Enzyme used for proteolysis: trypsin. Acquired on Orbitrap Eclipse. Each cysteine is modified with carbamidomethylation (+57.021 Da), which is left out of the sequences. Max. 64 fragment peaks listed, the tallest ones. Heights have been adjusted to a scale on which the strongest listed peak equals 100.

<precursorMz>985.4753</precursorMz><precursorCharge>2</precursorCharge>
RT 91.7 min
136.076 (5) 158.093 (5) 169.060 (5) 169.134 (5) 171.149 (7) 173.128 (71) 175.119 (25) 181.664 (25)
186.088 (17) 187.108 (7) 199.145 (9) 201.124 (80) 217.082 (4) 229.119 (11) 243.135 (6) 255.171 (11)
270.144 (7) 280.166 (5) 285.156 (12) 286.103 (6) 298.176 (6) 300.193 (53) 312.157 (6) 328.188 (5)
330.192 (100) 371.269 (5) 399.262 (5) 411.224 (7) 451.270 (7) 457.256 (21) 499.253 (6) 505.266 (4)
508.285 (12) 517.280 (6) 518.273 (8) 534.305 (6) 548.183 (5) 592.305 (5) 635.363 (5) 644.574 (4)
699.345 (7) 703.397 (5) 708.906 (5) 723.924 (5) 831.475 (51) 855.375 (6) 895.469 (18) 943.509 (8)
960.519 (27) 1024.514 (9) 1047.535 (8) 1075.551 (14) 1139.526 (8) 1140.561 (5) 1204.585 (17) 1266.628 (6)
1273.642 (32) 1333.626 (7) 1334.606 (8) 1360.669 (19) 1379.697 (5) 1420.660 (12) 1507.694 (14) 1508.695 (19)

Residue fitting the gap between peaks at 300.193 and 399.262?
The residue mass of valine (V) is 99.068, which matches the gap of 99.069.

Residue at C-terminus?
R (arginine).

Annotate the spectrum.
175.12 y1 +R | 451.27 y3 +YL | 699.35 y5 +TM[+15.9949] | 895.47 y7 +PV | 1024.51 y8 +E | 1139.53 y9 +D | 201.12 b2 +SL | 300.19 b3 +V | 399.26 b4 +V | 158.09 y1-NH3 | 534.31 y4-CH4SO | 831.48 y7-CH4SO | 960.52 y8-CH4SO | 1204.59 y10-CH4SO | 1333.63 y11-CH4SO | 1420.66 y12-CH4SO | 1507.69 y13-CH4SO | 173.13 a2 | 280.17 internal PVT-H2O | 298.18 internal PVT | 136.08 immonium Y | 1508.70 y13-CH4SO+i

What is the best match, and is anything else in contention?
SLVVSSEEDEPVTM[+15.9949]YLR (prob. 99%)

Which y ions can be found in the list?
y1, y3, y5, y7, y8 and y9.